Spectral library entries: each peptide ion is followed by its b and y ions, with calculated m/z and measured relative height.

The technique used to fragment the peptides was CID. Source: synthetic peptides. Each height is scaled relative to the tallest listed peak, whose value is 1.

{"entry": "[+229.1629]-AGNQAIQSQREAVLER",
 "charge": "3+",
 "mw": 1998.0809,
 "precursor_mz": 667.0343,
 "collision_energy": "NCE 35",
 "mz": [301.207,358.229,417.246,436.751,472.272,516.314,544.296,587.351,600.330,608.326,642.354,671.367,700.386,706.876,716.394,742.394,764.416,784.451,791.929,821.437,848.471,849.948,912.510,999.542],
 "rel_int": [0.06,0.06,0.09,0.04,0.06,0.06,0.09,0.23,0.30,0.06,0.21,0.23,0.06,0.23,0.17,0.28,0.06,0.23,0.40,0.06,0.57,0.34,1.00,0.02],
 "label": ["b1","b2","y3","y7++","b3","y4","y9++","y5","b4","y10++","b10++","b5","y12++","b11++","y6","b12++","y13++","b6","b13++","y14++","b14++","y15++","b7","b8"]}

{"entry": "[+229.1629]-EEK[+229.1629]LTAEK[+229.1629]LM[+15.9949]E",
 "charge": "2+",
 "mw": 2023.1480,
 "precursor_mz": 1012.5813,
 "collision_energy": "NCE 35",
 "mz": [808.995,833.479,865.537,939.055,958.597,1259.725],
 "rel_int": [0.80,0.20,1.00,0.40,0.40,0.40],
 "label": ["b8++","y10++","b9++","b10++","b4","b7"]}

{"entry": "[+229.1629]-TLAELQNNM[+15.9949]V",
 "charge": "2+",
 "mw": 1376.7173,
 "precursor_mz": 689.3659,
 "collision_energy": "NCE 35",
 "mz": [265.122,331.218,379.165,444.302,493.208,515.339,621.266,644.382,734.350,757.466,863.393,885.524,934.430,999.567,1047.514,1113.610],
 "rel_int": [0.14,0.09,0.18,0.27,0.50,0.41,0.68,0.82,0.41,0.82,0.23,1.00,0.14,0.36,0.09,0.32],
 "label": ["y2","b1","y3","b2","y4","b3","y5","b4","y6","b5","y7","b6","y8","b7","y9","b8"]}

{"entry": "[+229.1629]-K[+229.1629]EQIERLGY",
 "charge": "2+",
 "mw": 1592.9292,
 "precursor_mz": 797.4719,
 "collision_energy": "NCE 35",
 "mz": [479.310,508.288,543.832,587.428,621.882,637.330,678.424,706.935,716.471,750.414,844.529,878.473,957.613,1007.516,1086.656],
 "rel_int": [0.04,0.22,0.14,0.13,0.26,0.05,0.10,0.45,1.00,0.04,0.08,0.14,0.07,0.11,0.25],
 "label": ["b4++","y4","b5++","b1","b6++","y5","b7++","b8++","b2","y6","b3","y7","b4","y8","b5"]}

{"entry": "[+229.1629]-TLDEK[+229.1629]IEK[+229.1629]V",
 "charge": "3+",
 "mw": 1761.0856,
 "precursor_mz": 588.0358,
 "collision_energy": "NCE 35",
 "mz": [331.218,444.302,475.344,523.318,537.868,559.329,579.860,602.389,604.387,644.382,659.903,688.371,716.445,717.471,1045.629],
 "rel_int": [0.03,0.03,0.09,0.11,0.23,0.45,0.02,1.00,0.07,0.09,0.05,0.06,0.12,0.08,0.01],
 "label": ["b1","b2","y2","b5++","y5++","b3","b6++","y6++","y3","b7++","y7++","b4","y8++","y4","b5"]}

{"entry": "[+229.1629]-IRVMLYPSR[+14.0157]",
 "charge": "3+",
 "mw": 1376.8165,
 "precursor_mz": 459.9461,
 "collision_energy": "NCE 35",
 "mz": [187.113,189.135,250.181,268.645,276.167,299.716,325.187,343.254,365.236,373.219,390.707,421.778,440.241,499.355,503.309,518.292,536.283,551.836,595.352,649.367,729.464,780.407,842.548,879.476,1005.612],
 "rel_int": [0.08,0.33,0.37,0.08,0.07,0.10,0.05,0.13,0.15,0.95,0.03,0.35,0.06,0.03,0.85,0.10,0.66,0.24,1.00,0.40,0.02,0.13,0.06,0.10,0.14],
 "label": ["y3++","y1","b2++","y4++","y2","b3++","y5++","b1","b4++","y3","y6++","b5++","y7++","b2","b6++","y8++","y4","b7++","b8++","y5","b4","y6","b5","y7","b6"]}

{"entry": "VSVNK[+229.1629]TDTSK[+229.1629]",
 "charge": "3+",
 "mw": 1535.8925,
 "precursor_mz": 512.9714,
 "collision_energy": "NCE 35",
 "mz": [187.108,188.642,282.681,286.176,340.195,376.276,379.242,390.719,400.219,429.766,463.308,487.279,537.803,564.355,569.348,581.319,626.369,675.903,679.382,719.419,757.477,780.430,858.525],
 "rel_int": [0.06,0.01,0.02,0.04,0.01,0.23,0.33,0.15,0.08,0.19,0.47,1.00,0.12,0.89,0.26,0.05,0.70,0.17,0.41,0.06,0.03,0.34,0.01],
 "label": ["b2","y1++","y3++","b3","y4++","y1","b5++","y5++","b4","b6++","y2","b7++","b8++","y3","y6++","b9++","y7++","y8++","y4","y9++","b5","y5","b6"]}